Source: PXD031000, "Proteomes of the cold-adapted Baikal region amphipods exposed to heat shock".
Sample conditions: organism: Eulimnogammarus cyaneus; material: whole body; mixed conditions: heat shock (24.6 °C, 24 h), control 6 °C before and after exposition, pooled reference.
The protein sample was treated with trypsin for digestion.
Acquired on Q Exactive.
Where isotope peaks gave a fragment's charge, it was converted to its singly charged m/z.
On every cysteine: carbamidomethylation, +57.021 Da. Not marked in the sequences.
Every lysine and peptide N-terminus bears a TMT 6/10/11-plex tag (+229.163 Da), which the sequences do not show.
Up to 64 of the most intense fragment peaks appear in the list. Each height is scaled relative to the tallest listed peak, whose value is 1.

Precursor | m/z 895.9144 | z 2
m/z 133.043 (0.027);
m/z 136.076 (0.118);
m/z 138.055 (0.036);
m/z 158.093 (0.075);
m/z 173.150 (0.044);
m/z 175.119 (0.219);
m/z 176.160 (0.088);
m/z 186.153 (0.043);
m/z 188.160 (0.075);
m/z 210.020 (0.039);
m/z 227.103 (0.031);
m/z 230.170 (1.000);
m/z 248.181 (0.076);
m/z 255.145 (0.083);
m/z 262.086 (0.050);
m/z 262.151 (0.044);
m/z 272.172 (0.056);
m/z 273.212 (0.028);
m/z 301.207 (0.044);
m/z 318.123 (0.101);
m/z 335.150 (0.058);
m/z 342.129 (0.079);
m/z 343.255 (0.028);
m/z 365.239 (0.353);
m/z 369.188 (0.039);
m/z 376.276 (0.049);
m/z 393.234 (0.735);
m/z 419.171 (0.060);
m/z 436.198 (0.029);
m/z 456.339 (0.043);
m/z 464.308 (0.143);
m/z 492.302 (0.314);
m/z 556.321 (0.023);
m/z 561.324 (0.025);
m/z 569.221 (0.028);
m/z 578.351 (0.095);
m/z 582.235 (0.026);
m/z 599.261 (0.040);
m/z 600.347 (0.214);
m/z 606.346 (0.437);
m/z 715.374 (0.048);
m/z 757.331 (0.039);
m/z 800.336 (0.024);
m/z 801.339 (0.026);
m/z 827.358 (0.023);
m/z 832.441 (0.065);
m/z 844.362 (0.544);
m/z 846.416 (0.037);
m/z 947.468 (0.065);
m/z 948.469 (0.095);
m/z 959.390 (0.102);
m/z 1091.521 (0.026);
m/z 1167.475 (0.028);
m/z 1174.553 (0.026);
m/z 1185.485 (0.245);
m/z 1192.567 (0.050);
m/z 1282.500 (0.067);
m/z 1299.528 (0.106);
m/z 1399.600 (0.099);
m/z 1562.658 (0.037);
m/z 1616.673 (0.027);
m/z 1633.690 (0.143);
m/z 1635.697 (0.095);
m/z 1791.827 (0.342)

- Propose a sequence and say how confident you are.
  YVNPEDSGTYTCR (confident)

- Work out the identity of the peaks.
  175.119: y1, 335.150: y2, 436.198: y3, 599.261: y4, 757.331: y6, 844.362: y7, 959.390: y8, 1185.485: y10, 1299.528: y11, 393.234: b1, 492.302: b2, 606.346: b3, 832.441: b5, 947.468: b6, 1091.521: b8, 1192.567: b9, 158.093: y1-NH3, 318.123: y2-NH3, 419.171: y3-NH3, 582.235: y4-NH3, 1167.475: y10-H2O, 1282.500: y11-NH3, 1174.553: b9-H2O, 365.239: a1, 464.308: a2, 578.351: a3, 227.103: internal PE, 262.086: internal TC, 342.129: internal PED, 133.043: immonium C(cam), 136.076: immonium Y, 230.170: cleaved tag

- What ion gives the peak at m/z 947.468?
  The peak at m/z 947.468 is the ion b6, which here means the first 6 residues (YVNPED), charge 1+.

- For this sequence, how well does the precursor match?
  -0.1 ppm, based on a calculated m/z of 895.9145.

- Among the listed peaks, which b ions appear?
  b1, b2, b3, b5, b6, b8 and b9.

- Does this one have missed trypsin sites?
  Missed cleavages: none.